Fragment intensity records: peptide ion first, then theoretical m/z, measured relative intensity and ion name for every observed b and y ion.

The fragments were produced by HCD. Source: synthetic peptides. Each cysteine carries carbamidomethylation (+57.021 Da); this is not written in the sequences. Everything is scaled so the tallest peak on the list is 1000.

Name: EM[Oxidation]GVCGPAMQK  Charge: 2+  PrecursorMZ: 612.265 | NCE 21
(147.113, 133) (y1)
(275.171, 215) (y2)
(277.085, 127) (b2)
(334.107, 16) (b3)
(396.181, 55) (y7++)
(406.212, 149) (y3)
(433.175, 136) (b4)
(445.715, 7) (y8++)
(474.225, 85) (y9++)
(477.249, 20) (y4)
(547.743, 41) (y10++)
(574.302, 152) (y5)
(593.206, 61) (b5)
(631.323, 718) (y6)
(650.227, 7) (b6)
(791.354, 1000) (y7)
(818.317, 26) (b8)
(890.422, 41) (y8)
(947.444, 373) (y9)
(949.358, 40) (b9)
(1077.416, 30) (b10)

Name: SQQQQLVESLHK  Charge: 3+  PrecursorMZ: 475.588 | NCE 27
(147.113, 99) (y1)
(216.098, 651) (b2)
(242.648, 30) (y4++)
(284.172, 241) (y2)
(307.169, 66) (y5++)
(344.156, 128) (b3)
(356.703, 178) (y6++)
(397.256, 64) (y3)
(413.245, 81) (y7++)
(472.215, 175) (b4)
(477.274, 56) (y8++)
(484.288, 342) (y4)
(541.304, 78) (y9++)
(600.274, 479) (b5)
(605.333, 310) (y10++)
(613.330, 1000) (y5)
(639.826, 3) (b11++)
(669.362, 15) (y11++)
(712.399, 641) (y6)
(812.426, 10) (b7)
(825.483, 169) (y7)
(953.541, 56) (y8)
(1081.600, 4) (y9)

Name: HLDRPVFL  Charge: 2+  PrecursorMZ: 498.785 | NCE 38
(132.102, 108) (y1)
(251.150, 446) (b2)
(261.643, 87) (b4++)
(279.170, 185) (y2)
(310.169, 138) (b5++)
(359.703, 219) (b6++)
(366.177, 58) (b3)
(433.238, 64) (b7++)
(475.292, 103) (y4)
(522.278, 82) (b4)
(619.331, 34) (b5)
(631.393, 369) (y5)
(718.399, 142) (b6)
(746.420, 949) (y6)
(859.504, 1000) (y7)
(865.468, 31) (b7)

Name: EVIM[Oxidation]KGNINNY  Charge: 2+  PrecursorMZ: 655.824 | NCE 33
(182.081, 733) (y1)
(229.118, 1000) (b2)
(296.124, 541) (y2)
(342.202, 152) (b3)
(394.702, 47) (b7++)
(410.167, 137) (y3)
(411.709, 33) (y7++)
(451.244, 57) (b8++)
(489.238, 75) (b4)
(637.294, 60) (y5)
(788.397, 499) (b7)
(822.410, 362) (y7)
(901.481, 281) (b8)
(969.446, 277) (y8)
(1015.524, 116) (b9)
(1082.530, 250) (y9)
(1129.567, 47) (b10)

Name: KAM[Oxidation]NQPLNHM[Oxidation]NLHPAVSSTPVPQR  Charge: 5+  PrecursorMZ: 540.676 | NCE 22
(175.119, 19) (y1)
(200.619, 152) (y3++)
(295.142, 2) (b5++)
(298.679, 205) (y5++)
(303.178, 12) (y2)
(343.668, 3) (b6++)
(349.203, 6) (y6++)
(400.230, 1000) (y3)
(499.299, 28) (y4)
(521.250, 6) (b13+++)
(525.761, 2) (b9++)
(577.280, 19) (b15+++)
(596.352, 144) (y5)
(599.279, 1) (b10++)
(610.303, 48) (b16+++)
(634.320, 7) (y17+++)
(639.314, 52) (b17+++)
(668.324, 67) (b18+++)
(672.014, 2) (y18+++)
(686.329, 3) (b6)
(702.007, 234) (b19+++)
(712.842, 2) (b12++)
(734.358, 3) (b20+++)
(767.381, 9) (b21+++)
(781.372, 18) (b13++)
(865.417, 2) (b15++)
(914.951, 2) (b16++)
(958.467, 1) (b17++)
(1001.983, 3) (b18++)
(1052.507, 2) (b19++)

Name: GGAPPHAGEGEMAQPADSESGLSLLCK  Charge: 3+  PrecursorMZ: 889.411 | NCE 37
(115.050, 25) (b2)
(147.113, 183) (y1)
(186.087, 143) (b3)
(283.140, 118) (b4)
(307.143, 1000) (y2)
(380.193, 47) (b5)
(420.228, 442) (y3)
(480.712, 79) (b11++)
(517.252, 305) (b6)
(533.312, 212) (y4)
(546.232, 95) (b12++)
(581.751, 42) (b13++)
(588.289, 430) (b7)
(620.344, 520) (y5)
(645.310, 79) (b8)
(688.840, 99) (y13++)
(733.428, 95) (y6)
(774.353, 238) (b9)
(790.449, 251) (y7)
(831.374, 164) (b10)
(877.481, 389) (y8)
(960.417, 886) (b11)
(1006.524, 80) (y9)
(1091.458, 342) (b12)
(1093.556, 249) (y10)
(1162.495, 362) (b13)
(1180.545, 57) (b25++)
(1208.583, 228) (y11)
(1279.620, 148) (y12)
(1290.553, 275) (b14)
(1376.673, 450) (y13)

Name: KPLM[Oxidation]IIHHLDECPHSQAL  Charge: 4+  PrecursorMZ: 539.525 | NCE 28
(132.102, 427) (y1)
(203.139, 71) (y2)
(226.155, 15) (b2)
(339.239, 6) (b3)
(405.562, 8) (b10+++)
(418.230, 6) (y4)
(425.254, 11) (b7++)
(486.274, 13) (b4)
(493.784, 76) (b8++)
(501.920, 15) (b12+++)
(550.326, 60) (b9++)
(579.957, 96) (b14+++)
(607.839, 30) (b10++)
(608.968, 180) (b15+++)
(651.654, 669) (b16+++)
(672.361, 43) (b11++)
(675.333, 1000) (b17+++)
(676.333, 180) (y17+++)
(752.376, 20) (b12++)
(849.502, 36) (b7)
(869.432, 22) (b14++)
(912.948, 21) (b15++)